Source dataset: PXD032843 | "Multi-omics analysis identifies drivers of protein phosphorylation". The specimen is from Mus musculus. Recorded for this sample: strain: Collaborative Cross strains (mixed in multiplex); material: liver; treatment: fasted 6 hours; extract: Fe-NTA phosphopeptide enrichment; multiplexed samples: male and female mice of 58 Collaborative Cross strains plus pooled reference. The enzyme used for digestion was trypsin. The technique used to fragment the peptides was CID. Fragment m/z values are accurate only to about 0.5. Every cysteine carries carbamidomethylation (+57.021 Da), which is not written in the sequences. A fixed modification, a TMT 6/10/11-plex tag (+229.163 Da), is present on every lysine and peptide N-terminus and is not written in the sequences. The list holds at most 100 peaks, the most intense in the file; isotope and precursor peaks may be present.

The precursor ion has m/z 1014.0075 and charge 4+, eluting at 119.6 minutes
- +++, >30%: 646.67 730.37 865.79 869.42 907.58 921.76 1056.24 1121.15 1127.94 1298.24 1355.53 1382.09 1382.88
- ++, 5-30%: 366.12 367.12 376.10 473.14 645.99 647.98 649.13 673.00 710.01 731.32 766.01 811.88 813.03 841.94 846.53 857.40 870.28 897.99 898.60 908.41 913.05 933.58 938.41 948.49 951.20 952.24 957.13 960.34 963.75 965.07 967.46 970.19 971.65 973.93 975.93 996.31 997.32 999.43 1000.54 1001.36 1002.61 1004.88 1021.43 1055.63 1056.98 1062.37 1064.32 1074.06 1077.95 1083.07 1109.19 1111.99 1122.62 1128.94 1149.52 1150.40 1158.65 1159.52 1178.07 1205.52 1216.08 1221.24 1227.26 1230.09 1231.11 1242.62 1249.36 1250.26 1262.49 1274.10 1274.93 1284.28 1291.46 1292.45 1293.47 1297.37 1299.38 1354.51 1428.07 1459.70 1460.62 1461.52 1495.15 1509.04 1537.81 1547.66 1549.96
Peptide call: SLHTAS(ph)PSHGIQVLPEYLPADAPAPDQTDSSGQK [0.65] / SLHTASPS(ph)HGIQVLPEYLPADAPAPDQTDSSGQK [0.10] / SLHT(ph)ASPSHGIQVLPEYLPADAPAPDQTDSSGQK [0.05] / S(ph)LHTASPSHGIQVLPEYLPADAPAPDQTDSSGQK [0.05]
Protein's organism: Mus musculus | Neutral mass: 4052.001 Da
Peak annotations for the first candidate:
y1	376.10
y10++	646.67
y12++	730.37
y13++	766.01
b13++	813.03
b22+++	865.79
b14++ or b15-H3PO4++	869.42
y16++	907.58
b24+++	921.76
b16-H3PO4++ or y7-H2O	933.58
b17++	1064.32
y20++	1158.65
b21++	1262.49
y10	1291.46
y10 isotope	1292.45
b24++	1382.09
y12	1459.70
y12 isotope	1460.62